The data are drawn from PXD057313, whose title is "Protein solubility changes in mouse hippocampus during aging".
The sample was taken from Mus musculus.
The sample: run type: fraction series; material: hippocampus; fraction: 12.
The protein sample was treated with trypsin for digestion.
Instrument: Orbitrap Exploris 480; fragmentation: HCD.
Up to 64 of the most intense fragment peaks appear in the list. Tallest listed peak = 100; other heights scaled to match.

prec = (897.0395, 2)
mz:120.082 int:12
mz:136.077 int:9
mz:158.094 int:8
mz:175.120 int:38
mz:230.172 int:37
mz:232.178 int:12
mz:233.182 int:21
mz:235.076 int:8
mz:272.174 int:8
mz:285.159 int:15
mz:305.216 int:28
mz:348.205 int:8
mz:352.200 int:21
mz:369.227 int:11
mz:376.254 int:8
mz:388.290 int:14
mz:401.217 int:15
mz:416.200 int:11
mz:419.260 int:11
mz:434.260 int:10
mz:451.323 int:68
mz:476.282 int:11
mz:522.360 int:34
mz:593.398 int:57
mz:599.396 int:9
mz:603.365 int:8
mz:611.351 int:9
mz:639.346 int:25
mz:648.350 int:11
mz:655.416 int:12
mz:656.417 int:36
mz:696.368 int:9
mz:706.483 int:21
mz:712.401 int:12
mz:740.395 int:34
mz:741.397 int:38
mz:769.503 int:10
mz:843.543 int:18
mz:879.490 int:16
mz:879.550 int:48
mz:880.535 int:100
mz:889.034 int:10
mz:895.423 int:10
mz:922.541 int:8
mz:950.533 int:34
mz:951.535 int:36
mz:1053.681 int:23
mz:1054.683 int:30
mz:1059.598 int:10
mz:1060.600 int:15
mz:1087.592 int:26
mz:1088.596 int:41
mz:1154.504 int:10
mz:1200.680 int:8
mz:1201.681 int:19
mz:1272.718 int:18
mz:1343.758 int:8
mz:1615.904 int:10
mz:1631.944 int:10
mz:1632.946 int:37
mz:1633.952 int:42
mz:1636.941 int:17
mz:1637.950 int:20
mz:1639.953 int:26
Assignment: (+304.21)-NGYTPLHIAAK(+304.21)
Assignment confidence: 0.99
Calculated monoisotopic mass: 1792.0492 Da
Matched intensity: 37%
Bonds covered: 9 of 10
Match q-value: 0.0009
Ions assigned:
y1: 451.323
y3: 593.398
b6 isotope: 951.535
y2: 522.360
b4: 740.395
b6: 950.533
tag ion: 305.216
b7: 1087.592
b3: 639.346
y7: 1053.681
y4: 706.483
y5: 843.543
a4: 712.401
b2: 476.282
b1: 419.260
a7: 1059.598
immonium Y: 136.077
a3: 611.351
internal PLH: 348.205
b8: 1200.680
a6: 922.541
internal PLHIAA: 603.365